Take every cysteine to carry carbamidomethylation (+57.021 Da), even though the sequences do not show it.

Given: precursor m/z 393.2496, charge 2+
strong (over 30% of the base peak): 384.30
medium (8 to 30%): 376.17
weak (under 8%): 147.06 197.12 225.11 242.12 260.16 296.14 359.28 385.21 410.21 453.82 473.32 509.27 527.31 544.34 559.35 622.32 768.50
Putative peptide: QLANVLK
Reliability: 99%
Runners-up: none close
Modifications: none
Elemental formula: C35H64N10O10
Cleavages seen: 5 of 6
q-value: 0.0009
Source protein: Protein translocase subunit SecD (secD, P9WGP1)
Species: Mycobacterium tuberculosis
Observed mass: 784.485 Da
Fragment annotation:
m/z 147.06: y1
m/z 225.11: b2-17
m/z 260.16: y2
m/z 296.14: b3-17
m/z 359.28: y3
m/z 384.30: precursor-18^2+
m/z 410.21: b4-17
m/z 473.32: y4
m/z 509.27: b5-17
m/z 544.34: y5
m/z 622.32: b6-17

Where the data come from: Derived from Mycobacterium tuberculosis variant bovis BCG. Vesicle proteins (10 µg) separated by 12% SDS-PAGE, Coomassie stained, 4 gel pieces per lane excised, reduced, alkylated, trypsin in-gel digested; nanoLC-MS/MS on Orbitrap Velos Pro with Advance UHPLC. The sample: strain: BCG; material: membrane vesicles; extract: SDS-PAGE in-gel tryptic digest. Cleaved with trypsin. The instrument was LTQ Orbitrap Velos Pro. Fragment m/z values are accurate only to about 0.5.